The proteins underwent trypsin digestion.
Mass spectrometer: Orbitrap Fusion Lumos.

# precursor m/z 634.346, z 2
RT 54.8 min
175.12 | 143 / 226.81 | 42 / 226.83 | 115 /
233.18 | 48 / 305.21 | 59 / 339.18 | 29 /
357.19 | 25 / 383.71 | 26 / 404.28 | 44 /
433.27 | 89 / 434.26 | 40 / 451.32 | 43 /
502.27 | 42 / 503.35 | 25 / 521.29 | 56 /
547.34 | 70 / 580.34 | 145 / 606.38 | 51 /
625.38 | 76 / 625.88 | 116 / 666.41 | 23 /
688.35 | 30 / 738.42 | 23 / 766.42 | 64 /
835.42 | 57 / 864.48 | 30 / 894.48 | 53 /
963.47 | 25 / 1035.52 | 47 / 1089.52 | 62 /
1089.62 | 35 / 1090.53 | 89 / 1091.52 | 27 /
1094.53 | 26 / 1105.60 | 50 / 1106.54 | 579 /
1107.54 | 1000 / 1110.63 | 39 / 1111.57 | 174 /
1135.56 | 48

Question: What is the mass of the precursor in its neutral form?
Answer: Applying (m/z − 1.00728) × 2 yields 1266.677 Da.

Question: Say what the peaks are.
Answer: 580.34 b2; 175.12 y1; 433.27 b1; 766.42 b3; 305.21 intact tag; 835.42 y6; 894.48 b4; 502.27 y4; 688.35 y5; 357.19 y3-17; 738.42 a3

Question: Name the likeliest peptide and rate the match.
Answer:
- (tmtpro)-QFWQQAR (confidence 0.98)